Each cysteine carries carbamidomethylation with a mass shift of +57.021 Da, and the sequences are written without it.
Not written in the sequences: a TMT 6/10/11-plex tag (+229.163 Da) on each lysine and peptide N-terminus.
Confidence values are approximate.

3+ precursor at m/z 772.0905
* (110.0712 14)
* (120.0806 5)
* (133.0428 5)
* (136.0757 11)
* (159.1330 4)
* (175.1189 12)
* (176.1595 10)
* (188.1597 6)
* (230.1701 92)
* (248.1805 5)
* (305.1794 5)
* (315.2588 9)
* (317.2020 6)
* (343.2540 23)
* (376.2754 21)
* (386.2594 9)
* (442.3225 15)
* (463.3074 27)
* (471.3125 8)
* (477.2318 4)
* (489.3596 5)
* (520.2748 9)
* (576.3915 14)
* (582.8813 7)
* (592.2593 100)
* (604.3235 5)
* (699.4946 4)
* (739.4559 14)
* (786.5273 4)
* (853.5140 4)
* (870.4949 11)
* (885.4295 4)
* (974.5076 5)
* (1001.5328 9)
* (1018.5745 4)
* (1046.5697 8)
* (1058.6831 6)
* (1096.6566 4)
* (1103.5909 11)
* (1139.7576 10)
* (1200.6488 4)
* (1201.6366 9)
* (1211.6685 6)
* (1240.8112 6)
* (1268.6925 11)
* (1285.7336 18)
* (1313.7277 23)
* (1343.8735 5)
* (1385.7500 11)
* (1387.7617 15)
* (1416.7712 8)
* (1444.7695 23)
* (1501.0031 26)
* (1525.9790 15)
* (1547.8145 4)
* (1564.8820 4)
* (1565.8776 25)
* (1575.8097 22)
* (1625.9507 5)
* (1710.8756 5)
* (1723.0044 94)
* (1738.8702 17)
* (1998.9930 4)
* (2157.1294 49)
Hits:
- SCDPKGPLMMYISK, probability 99%
Modified residues: only the fixed ones | Mass error: -0.3 ppm | Bonds covered: 13 of 13 | From protein: Elongation factor 2 (EEF2, P13639) | Location: 387-400 | Taxon: Homo sapiens
Peak identities:
* (110.0712 14) [unassigned]
* (120.0806 5) [unassigned]
* (133.0428 5) [C(cam) immonium]
* (136.0757 11) [Y immonium]
* (159.1330 4) [unassigned]
* (175.1189 12) [unassigned]
* (176.1595 10) [unassigned]
* (188.1597 6) [unassigned]
* (230.1701 92) [whole tag]
* (248.1805 5) [unassigned]
* (305.1794 5) [unassigned]
* (315.2588 9) [unassigned]
* (317.2020 6) [b1]
* (343.2540 23) [unassigned]
* (376.2754 21) [y1]
* (386.2594 9) [unassigned]
* (442.3225 15) [unassigned]
* (463.3074 27) [y2]
* (471.3125 8) [unassigned]
* (477.2318 4) [b2]
* (489.3596 5) [unassigned]
* (520.2748 9) [unassigned]
* (576.3915 14) [y3]
* (582.8813 7) [unassigned]
* (592.2593 100) [b3]
* (604.3235 5) [unassigned]
* (699.4946 4) [unassigned]
* (739.4559 14) [y4]
* (786.5273 4) [unassigned]
* (853.5140 4) [internal PKGPLM]
* (870.4949 11) [y5]
* (885.4295 4) [unassigned]
* (974.5076 5) [unassigned]
* (1001.5328 9) [y6]
* (1018.5745 4) [a5]
* (1046.5697 8) [b5]
* (1058.6831 6) [unassigned]
* (1096.6566 4) [unassigned]
* (1103.5909 11) [b6]
* (1139.7576 10) [unassigned]
* (1200.6488 4) [b7]
* (1201.6366 9) [unassigned]
* (1211.6685 6) [y8]
* (1240.8112 6) [unassigned]
* (1268.6925 11) [y9]
* (1285.7336 18) [a8]
* (1313.7277 23) [b8]
* (1343.8735 5) [unassigned]
* (1385.7500 11) [unassigned]
* (1387.7617 15) [unassigned]
* (1416.7712 8) [a9]
* (1444.7695 23) [b9]
* (1501.0031 26) [unassigned]
* (1525.9790 15) [unassigned]
* (1547.8145 4) [a10]
* (1564.8820 4) [unassigned]
* (1565.8776 25) [unassigned]
* (1575.8097 22) [b10]
* (1625.9507 5) [y10]
* (1710.8756 5) [a11]
* (1723.0044 94) [y11]
* (1738.8702 17) [b11]
* (1998.9930 4) [unassigned]
* (2157.1294 49) [unassigned]

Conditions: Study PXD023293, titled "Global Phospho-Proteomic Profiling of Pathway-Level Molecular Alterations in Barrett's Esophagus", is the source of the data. Source organism: Homo sapiens. The peptides result from digestion with trypsin. Instrument = Q Exactive HF-X. Charge deconvolution was applied to those fragments whose charge was readable.